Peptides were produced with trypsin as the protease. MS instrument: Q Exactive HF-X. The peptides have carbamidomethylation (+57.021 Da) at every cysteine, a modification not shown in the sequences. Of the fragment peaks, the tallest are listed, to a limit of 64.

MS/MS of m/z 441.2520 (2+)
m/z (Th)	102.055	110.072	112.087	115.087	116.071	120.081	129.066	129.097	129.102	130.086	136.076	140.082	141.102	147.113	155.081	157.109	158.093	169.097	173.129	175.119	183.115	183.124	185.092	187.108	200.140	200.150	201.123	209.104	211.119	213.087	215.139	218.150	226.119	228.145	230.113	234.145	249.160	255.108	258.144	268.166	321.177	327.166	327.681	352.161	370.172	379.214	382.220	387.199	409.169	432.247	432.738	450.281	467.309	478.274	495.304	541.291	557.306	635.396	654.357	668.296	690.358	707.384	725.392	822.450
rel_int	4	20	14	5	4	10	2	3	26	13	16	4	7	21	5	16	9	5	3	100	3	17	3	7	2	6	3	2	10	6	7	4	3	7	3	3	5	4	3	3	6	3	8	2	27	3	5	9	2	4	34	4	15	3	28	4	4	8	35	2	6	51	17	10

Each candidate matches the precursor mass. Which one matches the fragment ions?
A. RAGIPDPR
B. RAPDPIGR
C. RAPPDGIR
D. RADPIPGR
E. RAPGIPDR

It's E: RAPGIPDR.

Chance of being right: 99%
Fragment ions: y1 = 175.119; b7 = 707.384; y6 = 654.357; prec-NH3++ = 432.738; b5 = 495.304; y3-NH3 = 370.172; y7 = 725.392; y1-H2O = 157.109; a5 = 467.309; Imm-R-NH3 = 112.087; b2-NH3 = 211.119; y3 = 387.199; y1-NH3 = 158.093; y6++ = 327.681; internal AP-CO = 141.102; b2 = 228.145; a2 = 200.150; internal PD = 213.087; b7-NH3 = 690.358; b4 = 382.220; internal PG = 155.081; internal AP = 169.097; prec-H2O++ = 432.247; y5 = 557.306; internal PD-CO = 185.092; b5-NH3 = 478.274; internal APG = 226.119; internal PGI = 268.166